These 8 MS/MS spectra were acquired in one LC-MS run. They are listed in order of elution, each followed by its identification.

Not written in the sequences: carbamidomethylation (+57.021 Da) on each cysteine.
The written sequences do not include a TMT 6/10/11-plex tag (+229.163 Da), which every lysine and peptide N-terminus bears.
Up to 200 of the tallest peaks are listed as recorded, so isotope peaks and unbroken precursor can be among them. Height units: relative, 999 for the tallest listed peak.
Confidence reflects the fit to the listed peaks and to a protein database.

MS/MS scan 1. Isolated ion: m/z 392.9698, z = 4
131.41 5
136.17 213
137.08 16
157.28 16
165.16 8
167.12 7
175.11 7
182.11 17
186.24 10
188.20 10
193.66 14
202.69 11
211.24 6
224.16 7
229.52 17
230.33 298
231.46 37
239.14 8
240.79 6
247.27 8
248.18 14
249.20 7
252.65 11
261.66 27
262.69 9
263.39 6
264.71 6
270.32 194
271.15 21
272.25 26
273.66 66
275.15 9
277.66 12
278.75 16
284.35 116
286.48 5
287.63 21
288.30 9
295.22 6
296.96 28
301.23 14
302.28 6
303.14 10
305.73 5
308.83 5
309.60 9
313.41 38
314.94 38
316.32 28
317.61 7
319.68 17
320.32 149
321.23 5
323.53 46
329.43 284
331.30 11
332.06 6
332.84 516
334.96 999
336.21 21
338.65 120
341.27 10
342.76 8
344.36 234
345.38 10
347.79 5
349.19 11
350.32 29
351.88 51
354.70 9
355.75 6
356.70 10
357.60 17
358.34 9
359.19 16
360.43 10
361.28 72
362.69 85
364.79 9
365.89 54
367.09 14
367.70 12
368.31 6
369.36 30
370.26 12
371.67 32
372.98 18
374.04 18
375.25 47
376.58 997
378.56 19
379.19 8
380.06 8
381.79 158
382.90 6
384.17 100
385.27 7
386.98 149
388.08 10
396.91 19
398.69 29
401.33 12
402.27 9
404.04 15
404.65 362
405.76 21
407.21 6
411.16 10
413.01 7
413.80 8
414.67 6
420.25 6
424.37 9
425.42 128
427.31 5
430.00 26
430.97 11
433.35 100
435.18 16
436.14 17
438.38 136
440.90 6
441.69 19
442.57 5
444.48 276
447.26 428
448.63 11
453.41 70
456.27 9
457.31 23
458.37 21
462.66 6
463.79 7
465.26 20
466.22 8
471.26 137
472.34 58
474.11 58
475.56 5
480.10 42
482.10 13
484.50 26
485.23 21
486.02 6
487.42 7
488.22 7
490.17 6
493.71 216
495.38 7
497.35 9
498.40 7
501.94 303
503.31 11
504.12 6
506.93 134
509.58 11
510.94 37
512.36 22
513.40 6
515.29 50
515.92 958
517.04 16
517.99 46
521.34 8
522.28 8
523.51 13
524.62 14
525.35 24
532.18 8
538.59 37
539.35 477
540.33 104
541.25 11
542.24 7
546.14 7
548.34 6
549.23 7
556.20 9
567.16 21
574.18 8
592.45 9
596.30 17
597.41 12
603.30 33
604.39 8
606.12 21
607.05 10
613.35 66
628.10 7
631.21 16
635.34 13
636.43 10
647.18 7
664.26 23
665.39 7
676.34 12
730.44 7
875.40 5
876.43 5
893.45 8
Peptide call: RYDQTHYK
Reliability: 0.98
Could also be: nothing close
PTMs: only the fixed ones
Calculated mass: 1567.8513 Da
Precursor mass error: -0.7 ppm
Intensity explained: 46%
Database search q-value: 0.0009
Source protein: Tenascin (PAPYR_951, A0ABQ8UT77)
Protein's organism: Paratrimastix pyriformis
Residues whose order the peaks leave open: R1-Y2, Q4-T5
Assignments: [(376.58, "y1+"), (539.35, "y2+"), (270.32, "y2++"), (453.41, "y5++"), (510.94, "y6++"), (664.26, "b3+"), (332.84, "b3++"), (447.26, "b5++"), (515.92, "b6++"), (344.36, "b6+++"), (444.48, "y5-H2O++"), (501.94, "y6-H2O++"), (438.38, "b5-H2O++"), (506.93, "b6-H2O++"), (136.17, "Imm-Y"), (540.33, "y2+ isotope"), (665.39, "b3+ isotope")]

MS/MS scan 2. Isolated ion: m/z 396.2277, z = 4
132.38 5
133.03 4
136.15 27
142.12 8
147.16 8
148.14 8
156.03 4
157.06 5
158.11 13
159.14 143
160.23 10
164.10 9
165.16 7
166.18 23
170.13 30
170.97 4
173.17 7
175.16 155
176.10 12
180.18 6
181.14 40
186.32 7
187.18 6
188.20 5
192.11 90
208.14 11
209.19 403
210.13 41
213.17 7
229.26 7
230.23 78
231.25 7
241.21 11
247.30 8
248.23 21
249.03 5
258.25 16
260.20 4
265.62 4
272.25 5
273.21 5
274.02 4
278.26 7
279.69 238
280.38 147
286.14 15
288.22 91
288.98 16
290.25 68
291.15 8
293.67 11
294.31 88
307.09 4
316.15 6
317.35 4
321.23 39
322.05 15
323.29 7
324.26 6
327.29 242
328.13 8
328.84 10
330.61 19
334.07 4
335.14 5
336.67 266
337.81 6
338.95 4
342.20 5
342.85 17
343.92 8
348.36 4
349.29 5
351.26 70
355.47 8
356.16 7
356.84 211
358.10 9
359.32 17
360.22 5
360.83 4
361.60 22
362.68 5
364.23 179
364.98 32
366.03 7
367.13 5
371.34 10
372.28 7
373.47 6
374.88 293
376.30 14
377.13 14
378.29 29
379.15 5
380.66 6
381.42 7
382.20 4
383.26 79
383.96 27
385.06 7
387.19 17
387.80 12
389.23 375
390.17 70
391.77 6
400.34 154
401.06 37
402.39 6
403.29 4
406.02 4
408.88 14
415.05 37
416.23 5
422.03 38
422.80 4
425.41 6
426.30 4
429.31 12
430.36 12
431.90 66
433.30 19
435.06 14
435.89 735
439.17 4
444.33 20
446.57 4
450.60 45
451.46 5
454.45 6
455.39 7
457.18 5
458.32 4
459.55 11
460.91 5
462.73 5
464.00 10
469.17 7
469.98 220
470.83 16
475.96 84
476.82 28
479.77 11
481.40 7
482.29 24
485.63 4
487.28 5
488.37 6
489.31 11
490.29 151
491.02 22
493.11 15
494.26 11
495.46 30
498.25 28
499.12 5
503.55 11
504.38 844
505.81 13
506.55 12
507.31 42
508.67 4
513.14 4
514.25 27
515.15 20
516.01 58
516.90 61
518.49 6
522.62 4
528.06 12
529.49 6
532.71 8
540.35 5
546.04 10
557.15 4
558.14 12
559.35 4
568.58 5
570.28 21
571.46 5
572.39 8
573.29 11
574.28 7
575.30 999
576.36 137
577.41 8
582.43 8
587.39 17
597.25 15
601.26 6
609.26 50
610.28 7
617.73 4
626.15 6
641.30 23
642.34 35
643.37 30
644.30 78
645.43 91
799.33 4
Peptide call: KPDAHWVDR
Reliability: 0.99
Could also be: nothing close
PTMs: only the fixed ones
Calculated mass: 1580.8829 Da
Precursor mass error: -0.8 ppm
Intensity explained: 51%
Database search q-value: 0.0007
Source protein: Nucleolar protein 11 C-terminal domain-containing protein (PAPYR_7972, A0ABQ8UBL1)
Protein's organism: Paratrimastix pyriformis
Residues whose order the peaks leave open: P2-D3
Assignments: [(175.16, "y1+"), (290.25, "y2+"), (389.23, "y3+"), (575.30, "y4+"), (288.22, "y4++"), (356.84, "y5++"), (498.25, "y8++"), (400.34, "b3++"), (435.89, "b4++"), (504.38, "b5++"), (336.67, "b5+++"), (469.98, "b8+++"), (294.31, "b1++ or y7-H2O+++"), (159.14, "Imm-W"), (390.17, "y3+ isotope"), (576.36, "y4+ isotope")]

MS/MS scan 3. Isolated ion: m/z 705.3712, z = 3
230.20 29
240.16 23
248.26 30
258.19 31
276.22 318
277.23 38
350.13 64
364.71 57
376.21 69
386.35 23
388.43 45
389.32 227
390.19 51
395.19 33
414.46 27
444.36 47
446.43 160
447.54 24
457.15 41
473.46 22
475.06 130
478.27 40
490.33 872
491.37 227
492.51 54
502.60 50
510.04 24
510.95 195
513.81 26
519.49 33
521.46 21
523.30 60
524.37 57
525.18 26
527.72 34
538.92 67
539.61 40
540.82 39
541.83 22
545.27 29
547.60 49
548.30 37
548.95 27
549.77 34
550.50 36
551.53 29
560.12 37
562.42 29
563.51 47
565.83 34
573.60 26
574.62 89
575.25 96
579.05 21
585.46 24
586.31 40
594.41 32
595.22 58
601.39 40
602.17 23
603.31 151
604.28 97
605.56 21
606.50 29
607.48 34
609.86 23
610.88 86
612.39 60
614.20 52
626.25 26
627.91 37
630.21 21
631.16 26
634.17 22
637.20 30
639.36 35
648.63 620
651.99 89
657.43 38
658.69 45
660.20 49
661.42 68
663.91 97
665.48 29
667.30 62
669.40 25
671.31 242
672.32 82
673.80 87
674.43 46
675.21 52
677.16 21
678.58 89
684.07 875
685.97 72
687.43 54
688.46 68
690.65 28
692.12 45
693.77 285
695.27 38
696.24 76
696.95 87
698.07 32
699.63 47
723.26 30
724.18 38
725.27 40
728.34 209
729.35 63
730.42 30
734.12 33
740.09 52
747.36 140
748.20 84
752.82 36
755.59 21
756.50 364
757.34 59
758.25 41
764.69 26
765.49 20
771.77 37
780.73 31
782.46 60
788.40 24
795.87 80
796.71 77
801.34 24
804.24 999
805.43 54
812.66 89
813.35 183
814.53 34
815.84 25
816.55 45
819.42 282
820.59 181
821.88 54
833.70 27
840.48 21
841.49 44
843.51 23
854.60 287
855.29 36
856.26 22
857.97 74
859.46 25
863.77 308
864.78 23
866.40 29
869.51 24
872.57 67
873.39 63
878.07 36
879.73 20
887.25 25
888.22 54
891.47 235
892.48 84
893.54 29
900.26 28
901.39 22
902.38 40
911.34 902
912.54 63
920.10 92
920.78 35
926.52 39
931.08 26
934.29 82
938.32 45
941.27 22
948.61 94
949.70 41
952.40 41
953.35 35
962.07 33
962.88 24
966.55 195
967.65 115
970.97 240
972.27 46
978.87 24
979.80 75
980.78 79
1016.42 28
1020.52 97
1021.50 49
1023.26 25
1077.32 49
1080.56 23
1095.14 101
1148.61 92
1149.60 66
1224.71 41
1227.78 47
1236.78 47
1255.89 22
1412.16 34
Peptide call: SASPVGYEQFDTITITR
Reliability: 0.99
Could also be: nothing close
PTMs: only the fixed ones
Calculated mass: 2113.0894 Da
Precursor mass error: +1.1 ppm
Intensity explained: 52%
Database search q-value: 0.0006
Source protein: Structural maintenance of chromosomes protein (PAPYR_5151, A0ABQ8UIM5)
Protein's organism: Paratrimastix pyriformis
Residues whose order the peaks leave open: S1-V5, D11-T12
Assignments: [(276.22, "y2+"), (389.32, "y3+"), (490.33, "y4+"), (603.31, "y5+"), (819.42, "y7+"), (966.55, "y8+"), (693.77, "y11++"), (671.31, "b5+"), (728.34, "b6+"), (891.47, "b7+"), (446.43, "b7++"), (1020.52, "b8+"), (510.95, "b8++"), (1148.61, "b9+"), (575.25, "b9++"), (648.63, "b10++"), (756.50, "b12++"), (813.35, "b13++"), (920.10, "b15++"), (970.97, "b16++"), (696.95, "b11-H2O++"), (747.36, "b12-H2O++"), (804.24, "b13-H2O++"), (854.60, "b14-H2O++"), (911.34, "b15-H2O++"), (475.06, "b3+ or y8-H2O++"), (863.77, "b14++ or y15++"), (390.19, "y3+ isotope"), (491.37, "y4+ isotope"), (672.32, "b5+ isotope"), (729.35, "b6+ isotope"), (892.48, "b7+ isotope"), (967.65, "y8+ isotope"), (1021.50, "b8+ isotope"), (1149.60, "b9+ isotope")]

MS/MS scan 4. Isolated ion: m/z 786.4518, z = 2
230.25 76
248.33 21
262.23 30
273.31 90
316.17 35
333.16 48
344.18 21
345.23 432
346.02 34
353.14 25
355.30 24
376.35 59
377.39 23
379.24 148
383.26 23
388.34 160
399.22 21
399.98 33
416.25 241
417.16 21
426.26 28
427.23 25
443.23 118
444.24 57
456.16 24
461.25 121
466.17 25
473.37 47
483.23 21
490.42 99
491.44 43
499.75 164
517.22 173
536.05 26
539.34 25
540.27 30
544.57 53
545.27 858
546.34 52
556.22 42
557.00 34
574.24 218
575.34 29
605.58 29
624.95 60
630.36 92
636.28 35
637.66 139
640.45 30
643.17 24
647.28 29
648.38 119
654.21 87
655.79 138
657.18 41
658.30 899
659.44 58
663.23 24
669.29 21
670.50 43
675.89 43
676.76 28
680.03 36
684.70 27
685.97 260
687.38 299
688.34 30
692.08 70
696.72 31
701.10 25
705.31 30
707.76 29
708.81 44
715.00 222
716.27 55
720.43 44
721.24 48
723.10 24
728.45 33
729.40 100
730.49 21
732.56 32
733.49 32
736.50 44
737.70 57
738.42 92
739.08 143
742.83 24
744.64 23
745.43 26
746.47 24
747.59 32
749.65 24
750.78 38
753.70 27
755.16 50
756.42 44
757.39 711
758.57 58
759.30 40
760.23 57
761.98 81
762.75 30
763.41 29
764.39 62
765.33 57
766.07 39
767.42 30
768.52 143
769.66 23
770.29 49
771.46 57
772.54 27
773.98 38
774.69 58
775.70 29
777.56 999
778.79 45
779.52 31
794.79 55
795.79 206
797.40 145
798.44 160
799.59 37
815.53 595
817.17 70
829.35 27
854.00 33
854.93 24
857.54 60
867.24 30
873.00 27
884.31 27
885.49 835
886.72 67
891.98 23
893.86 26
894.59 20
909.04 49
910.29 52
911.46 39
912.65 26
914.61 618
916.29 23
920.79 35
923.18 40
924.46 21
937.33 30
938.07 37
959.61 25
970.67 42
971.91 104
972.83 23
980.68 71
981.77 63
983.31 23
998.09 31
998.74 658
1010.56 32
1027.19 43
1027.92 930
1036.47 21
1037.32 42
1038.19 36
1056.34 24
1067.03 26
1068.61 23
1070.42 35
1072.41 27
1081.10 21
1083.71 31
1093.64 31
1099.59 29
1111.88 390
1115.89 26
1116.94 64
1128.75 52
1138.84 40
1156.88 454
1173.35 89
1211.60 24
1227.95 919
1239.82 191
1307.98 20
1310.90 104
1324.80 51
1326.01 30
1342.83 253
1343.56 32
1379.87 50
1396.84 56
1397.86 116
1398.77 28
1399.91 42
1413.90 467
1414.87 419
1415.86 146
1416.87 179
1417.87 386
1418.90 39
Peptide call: DAELVQLLQASR
Reliability: 0.99
Could also be: nothing close
PTMs: only the fixed ones
Calculated mass: 1570.8882 Da
Precursor mass error: +0.6 ppm
Intensity explained: 56%
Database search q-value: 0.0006
Source protein: NAD(P) transhydrogenase, mitochondrial (PAPYR_8461, B0F474)
Protein's organism: Paratrimastix pyriformis
Residues whose order the peaks leave open: none
Assignments: [(262.23, "y2+"), (333.16, "y3+"), (461.25, "y4+"), (574.24, "y5+"), (687.38, "y6+"), (815.53, "y7+"), (914.61, "y8+"), (1027.92, "y9+"), (1156.88, "y10+"), (1227.95, "y11+"), (345.23, "b1+"), (416.25, "b2+"), (545.27, "b3+"), (658.30, "b4+"), (757.39, "b5+"), (885.49, "b6+"), (998.74, "b7+"), (1111.88, "b8+"), (1239.82, "b9+"), (1310.90, "b10+"), (1397.86, "b11+"), (443.23, "y4-H2O+"), (798.44, "y7-NH3+"), (640.45, "b4-H2O+"), (1093.64, "b8-H2O+"), (388.34, "a2+"), (517.22, "a3+"), (630.36, "a4+"), (729.40, "a5+"), (777.56, "parent-H2O++"), (417.16, "b2+ isotope"), (546.34, "b3+ isotope"), (575.34, "y5+ isotope"), (659.44, "b4+ isotope"), (688.34, "y6+ isotope"), (758.57, "b5+ isotope"), (799.59, "y7-NH3+ isotope"), (1398.77, "b11+ isotope")]

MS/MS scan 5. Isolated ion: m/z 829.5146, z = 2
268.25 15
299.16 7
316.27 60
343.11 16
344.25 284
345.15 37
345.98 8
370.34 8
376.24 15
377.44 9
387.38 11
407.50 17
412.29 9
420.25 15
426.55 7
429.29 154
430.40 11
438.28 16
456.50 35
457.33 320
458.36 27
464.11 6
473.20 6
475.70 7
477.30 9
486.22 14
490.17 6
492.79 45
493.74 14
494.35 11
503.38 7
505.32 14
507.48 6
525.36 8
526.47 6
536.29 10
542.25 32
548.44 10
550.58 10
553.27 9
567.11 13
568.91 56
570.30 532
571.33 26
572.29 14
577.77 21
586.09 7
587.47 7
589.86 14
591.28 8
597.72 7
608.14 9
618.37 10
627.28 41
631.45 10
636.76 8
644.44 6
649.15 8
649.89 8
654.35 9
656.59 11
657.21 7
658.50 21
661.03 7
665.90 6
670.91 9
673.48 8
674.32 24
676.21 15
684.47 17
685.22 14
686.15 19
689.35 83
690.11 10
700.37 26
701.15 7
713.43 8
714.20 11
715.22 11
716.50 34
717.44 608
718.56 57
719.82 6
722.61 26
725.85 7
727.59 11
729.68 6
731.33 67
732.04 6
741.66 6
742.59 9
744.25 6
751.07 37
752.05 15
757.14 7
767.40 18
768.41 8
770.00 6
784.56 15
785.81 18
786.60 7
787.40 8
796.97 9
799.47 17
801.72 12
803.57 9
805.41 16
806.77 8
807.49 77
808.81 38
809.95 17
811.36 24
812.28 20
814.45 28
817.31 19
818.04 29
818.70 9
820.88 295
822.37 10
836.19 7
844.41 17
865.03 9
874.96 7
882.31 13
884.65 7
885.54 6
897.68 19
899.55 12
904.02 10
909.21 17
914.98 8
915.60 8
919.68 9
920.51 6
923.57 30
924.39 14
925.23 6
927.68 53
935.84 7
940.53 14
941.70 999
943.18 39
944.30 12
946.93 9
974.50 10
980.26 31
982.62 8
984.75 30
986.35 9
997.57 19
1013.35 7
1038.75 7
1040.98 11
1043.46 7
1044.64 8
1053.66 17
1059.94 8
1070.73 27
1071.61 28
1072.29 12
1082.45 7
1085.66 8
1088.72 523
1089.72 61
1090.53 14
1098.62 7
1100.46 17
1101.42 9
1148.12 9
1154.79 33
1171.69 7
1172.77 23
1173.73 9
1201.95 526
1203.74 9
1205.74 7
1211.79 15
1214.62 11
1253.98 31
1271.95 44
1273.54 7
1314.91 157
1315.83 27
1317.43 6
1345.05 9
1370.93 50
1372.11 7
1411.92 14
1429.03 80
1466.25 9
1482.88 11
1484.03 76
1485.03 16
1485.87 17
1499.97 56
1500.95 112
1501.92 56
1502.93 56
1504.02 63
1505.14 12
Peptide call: NILFPLGSTVVIR
Reliability: 0.99
Could also be: nothing close
PTMs: only the fixed ones
Calculated mass: 1657.0130 Da
Precursor mass error: +1.0 ppm
Intensity explained: 67%
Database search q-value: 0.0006
Source protein: Cilia- and flagella-associated protein 52 (PAPYR_7297, A0ABQ8UDE3)
Protein's organism: Paratrimastix pyriformis
Residues whose order the peaks leave open: S8-T9
Assignments: [(941.70, "y9+"), (1088.72, "y10+"), (1201.95, "y11+"), (1314.91, "y12+"), (344.25, "b1+"), (457.33, "b2+"), (570.30, "b3+"), (717.44, "b4+"), (814.45, "b5+"), (927.68, "b6+"), (984.75, "b7+"), (1172.77, "b9+"), (1271.95, "b10+"), (1370.93, "b11+"), (1484.03, "b12+"), (923.57, "y9-H2O+"), (1070.73, "y10-H2O+"), (700.37, "b4-NH3+"), (1154.79, "b9-H2O+"), (1253.98, "b10-H2O+"), (316.27, "a1+"), (429.29, "a2+"), (689.35, "a4+"), (820.88, "parent-H2O++"), (458.36, "b2+ isotope"), (571.33, "b3+ isotope"), (718.56, "b4+ isotope"), (924.39, "y9-H2O+ isotope"), (1089.72, "y10+ isotope"), (1173.73, "b9+ isotope"), (1315.83, "y12+ isotope"), (1372.11, "b11+ isotope"), (1485.03, "b12+ isotope")]

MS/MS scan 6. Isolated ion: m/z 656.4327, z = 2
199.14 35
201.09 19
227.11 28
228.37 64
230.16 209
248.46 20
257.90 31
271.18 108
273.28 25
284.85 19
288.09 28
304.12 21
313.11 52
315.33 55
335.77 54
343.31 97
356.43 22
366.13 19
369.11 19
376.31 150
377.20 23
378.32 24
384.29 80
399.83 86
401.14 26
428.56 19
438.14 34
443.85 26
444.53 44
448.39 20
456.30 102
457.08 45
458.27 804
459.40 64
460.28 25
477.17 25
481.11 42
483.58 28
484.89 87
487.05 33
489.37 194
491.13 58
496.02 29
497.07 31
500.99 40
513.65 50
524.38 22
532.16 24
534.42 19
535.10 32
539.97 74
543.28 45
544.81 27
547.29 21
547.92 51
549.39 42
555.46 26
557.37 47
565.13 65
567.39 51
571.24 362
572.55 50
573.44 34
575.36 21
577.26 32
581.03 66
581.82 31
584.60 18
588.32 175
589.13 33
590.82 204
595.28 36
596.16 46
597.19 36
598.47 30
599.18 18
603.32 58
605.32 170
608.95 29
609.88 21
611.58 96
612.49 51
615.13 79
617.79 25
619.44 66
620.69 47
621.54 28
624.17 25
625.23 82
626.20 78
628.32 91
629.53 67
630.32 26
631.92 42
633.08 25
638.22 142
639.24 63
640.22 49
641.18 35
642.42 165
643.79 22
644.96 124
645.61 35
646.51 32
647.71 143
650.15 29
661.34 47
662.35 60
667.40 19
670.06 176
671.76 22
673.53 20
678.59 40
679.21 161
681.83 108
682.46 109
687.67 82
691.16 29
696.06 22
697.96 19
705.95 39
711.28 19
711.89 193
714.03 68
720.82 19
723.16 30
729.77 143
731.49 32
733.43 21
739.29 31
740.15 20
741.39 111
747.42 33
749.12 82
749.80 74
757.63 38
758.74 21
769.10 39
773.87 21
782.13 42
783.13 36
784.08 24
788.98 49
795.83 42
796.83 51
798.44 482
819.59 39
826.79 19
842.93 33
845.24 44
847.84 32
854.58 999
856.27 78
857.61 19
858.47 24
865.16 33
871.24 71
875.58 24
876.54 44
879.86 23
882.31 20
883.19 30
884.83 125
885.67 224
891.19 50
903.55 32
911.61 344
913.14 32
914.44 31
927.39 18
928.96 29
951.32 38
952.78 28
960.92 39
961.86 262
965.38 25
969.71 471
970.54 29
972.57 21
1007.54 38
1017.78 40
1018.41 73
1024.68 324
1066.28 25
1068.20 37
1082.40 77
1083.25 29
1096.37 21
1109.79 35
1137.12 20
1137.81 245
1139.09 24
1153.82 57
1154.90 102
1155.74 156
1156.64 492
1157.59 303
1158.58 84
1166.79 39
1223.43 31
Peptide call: LDIVQLLLR
Reliability: 0.99
Could also be: nothing close
PTMs: only the fixed ones
Calculated mass: 1310.8489 Da
Precursor mass error: +1.5 ppm
Intensity explained: 32%
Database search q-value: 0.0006
Source protein: FYVE-type domain-containing protein (PAPYR_6498, A0ABQ8UFA3)
Protein's organism: Paratrimastix pyriformis
Residues whose order the peaks leave open: none
Assignments: [(642.42, "y5+"), (741.39, "y6+"), (854.58, "y7+"), (969.71, "y8+"), (343.31, "b1+"), (458.27, "b2+"), (571.24, "b3+"), (798.44, "b5+"), (911.61, "b6+"), (1024.68, "b7+"), (1137.81, "b8+"), (271.18, "y2-NH3+"), (384.29, "y3-NH3+"), (647.71, "parent-H2O++"), (459.40, "b2+ isotope"), (970.54, "y8+ isotope")]

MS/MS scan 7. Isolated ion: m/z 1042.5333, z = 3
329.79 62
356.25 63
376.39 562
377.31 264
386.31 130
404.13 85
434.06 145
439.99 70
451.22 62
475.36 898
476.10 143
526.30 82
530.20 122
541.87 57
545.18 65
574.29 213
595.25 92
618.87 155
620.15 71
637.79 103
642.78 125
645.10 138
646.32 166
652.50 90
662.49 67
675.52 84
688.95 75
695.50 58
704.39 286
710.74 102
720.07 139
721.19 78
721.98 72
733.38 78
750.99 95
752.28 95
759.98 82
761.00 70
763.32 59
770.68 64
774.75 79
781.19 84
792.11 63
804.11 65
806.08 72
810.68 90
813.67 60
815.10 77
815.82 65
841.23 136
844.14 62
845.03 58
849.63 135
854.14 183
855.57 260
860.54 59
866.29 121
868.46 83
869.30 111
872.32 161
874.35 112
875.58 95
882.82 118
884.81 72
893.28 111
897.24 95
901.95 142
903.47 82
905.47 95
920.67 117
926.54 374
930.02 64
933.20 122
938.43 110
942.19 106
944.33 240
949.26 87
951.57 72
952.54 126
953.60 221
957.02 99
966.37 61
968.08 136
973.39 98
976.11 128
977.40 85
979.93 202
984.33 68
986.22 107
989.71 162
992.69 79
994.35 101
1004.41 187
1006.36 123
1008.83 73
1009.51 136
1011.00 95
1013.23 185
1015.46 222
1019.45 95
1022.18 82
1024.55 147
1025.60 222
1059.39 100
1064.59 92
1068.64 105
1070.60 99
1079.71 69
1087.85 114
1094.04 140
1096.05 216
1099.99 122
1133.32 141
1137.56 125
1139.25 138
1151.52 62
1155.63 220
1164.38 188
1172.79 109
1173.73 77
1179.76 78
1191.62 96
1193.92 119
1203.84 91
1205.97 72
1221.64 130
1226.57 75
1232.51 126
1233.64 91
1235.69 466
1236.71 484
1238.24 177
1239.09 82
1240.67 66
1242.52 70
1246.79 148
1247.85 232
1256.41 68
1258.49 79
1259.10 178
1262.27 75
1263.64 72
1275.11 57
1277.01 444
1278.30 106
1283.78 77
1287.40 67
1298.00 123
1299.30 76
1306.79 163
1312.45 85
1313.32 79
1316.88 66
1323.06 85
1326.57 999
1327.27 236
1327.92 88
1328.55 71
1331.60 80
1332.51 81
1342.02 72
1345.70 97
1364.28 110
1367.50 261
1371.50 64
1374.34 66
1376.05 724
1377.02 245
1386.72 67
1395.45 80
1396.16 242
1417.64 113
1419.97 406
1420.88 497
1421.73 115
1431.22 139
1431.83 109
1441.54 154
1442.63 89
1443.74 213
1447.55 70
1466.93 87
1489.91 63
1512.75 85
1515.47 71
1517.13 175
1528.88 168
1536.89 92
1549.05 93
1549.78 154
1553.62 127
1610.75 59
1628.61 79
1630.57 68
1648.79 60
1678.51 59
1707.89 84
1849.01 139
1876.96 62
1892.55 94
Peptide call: FDVIGLDFVAIEDEDEADEEAVVK
Reliability: 0.90
Could also be: nothing close
PTMs: only the fixed ones
Calculated mass: 3124.5746 Da
Precursor mass error: +1.1 ppm
Intensity explained: 20%
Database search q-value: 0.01
Source protein: X-ray repair cross-complementing protein 5 (PAPYR_6894, A0ABQ8UHH6)
Protein's organism: Paratrimastix pyriformis
Residues whose order the peaks leave open: F1-I4, G5-D7, F8-V9, E12-E14, D15-D18, E19-A21
Assignments: [(376.39, "y1+"), (475.36, "y2+"), (903.47, "y6+"), (854.14, "y13++"), (704.39, "b4+"), (989.71, "b7+"), (1235.69, "b9+"), (1306.79, "b10+"), (1419.97, "b11+"), (897.24, "b14++"), (1277.01, "b21++"), (1326.57, "b22++"), (1376.05, "b23++")]

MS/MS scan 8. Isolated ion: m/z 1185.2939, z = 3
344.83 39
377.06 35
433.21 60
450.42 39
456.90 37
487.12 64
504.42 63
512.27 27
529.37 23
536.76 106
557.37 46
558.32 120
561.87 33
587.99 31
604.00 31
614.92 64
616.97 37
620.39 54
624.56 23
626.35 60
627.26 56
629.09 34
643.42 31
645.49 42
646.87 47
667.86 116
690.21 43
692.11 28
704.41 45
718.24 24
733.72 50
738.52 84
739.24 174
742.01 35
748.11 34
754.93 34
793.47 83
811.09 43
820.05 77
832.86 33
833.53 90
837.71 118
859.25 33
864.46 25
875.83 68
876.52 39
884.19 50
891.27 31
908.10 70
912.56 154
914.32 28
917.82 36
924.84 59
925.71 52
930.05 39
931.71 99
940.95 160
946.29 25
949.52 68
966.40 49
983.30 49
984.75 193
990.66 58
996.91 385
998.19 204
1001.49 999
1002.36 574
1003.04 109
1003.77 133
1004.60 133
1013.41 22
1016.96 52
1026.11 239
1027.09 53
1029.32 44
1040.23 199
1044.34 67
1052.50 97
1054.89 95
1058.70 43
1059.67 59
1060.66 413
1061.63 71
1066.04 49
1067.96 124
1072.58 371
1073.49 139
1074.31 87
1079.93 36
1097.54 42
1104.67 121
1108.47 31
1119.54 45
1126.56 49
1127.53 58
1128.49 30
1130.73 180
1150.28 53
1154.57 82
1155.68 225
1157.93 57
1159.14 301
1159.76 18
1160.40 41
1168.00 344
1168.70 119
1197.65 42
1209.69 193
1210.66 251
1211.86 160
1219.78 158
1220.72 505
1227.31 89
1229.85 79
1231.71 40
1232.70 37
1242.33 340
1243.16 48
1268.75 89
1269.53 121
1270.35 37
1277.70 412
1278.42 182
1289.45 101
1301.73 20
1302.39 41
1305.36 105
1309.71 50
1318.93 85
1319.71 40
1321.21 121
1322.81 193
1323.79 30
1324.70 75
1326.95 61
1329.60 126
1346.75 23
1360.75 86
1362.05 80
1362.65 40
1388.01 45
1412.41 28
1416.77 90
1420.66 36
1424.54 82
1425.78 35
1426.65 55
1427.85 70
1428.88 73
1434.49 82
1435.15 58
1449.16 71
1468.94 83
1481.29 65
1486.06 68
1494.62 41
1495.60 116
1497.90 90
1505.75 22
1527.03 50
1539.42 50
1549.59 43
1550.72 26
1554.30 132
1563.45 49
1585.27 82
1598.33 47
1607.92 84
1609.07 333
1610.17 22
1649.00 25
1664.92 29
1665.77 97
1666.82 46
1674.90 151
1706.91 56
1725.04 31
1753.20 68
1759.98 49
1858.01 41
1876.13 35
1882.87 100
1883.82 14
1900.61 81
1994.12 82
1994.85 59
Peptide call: WIECDYIITALGSQIGADVFAPATIDQK
Reliability: 0.90
Could also be: nothing close
PTMs: only the fixed ones
Calculated mass: 3552.8580 Da
Precursor mass error: +0.5 ppm
Intensity explained: 29%
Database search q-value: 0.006
Source protein: dihydropyrimidine dehydrogenase (NADP(+)) (PAPYR_2780, A0ABQ8UP25)
Protein's organism: Paratrimastix pyriformis
Residues whose order the peaks leave open: W1-I2, E3-Y6, T9-L11, S13-Q14, G16-D18, P22-A23, T24-D26, Q27-K28
Assignments: [(504.42, "y2+"), (833.53, "y5+"), (1001.49, "y7+"), (1072.58, "y8+"), (1219.78, "y9+"), (1318.93, "y10+"), (1674.90, "y14+"), (1229.85, "y22++"), (529.37, "b2+"), (1209.69, "b7+"), (1322.81, "b8+"), (1607.92, "b11+"), (1664.92, "b12+"), (940.95, "b14++"), (996.91, "b15++"), (1168.00, "b19++"), (1416.77, "y11-NH3+"), (1220.72, "y22-H2O++"), (931.71, "b14-H2O++"), (1159.14, "b19-H2O++"), (1002.36, "y7+ isotope"), (1073.49, "y8+ isotope"), (1323.79, "b8+ isotope")]

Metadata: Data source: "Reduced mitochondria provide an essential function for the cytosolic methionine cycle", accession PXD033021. Biological source: Paratrimastix pyriformis. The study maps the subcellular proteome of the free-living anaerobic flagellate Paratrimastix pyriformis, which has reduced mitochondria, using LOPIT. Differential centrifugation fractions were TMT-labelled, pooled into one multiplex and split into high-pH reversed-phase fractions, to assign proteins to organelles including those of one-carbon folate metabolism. Experimental condition: material: cells; tmt channels: differential centrifugation subcellular fractions (LOPIT). The proteins were cleaved with trypsin. The peptide ions were fragmented by CID; the mass spectrometer was Orbitrap Fusion. Expect fragment mass errors of up to 0.5 m/z.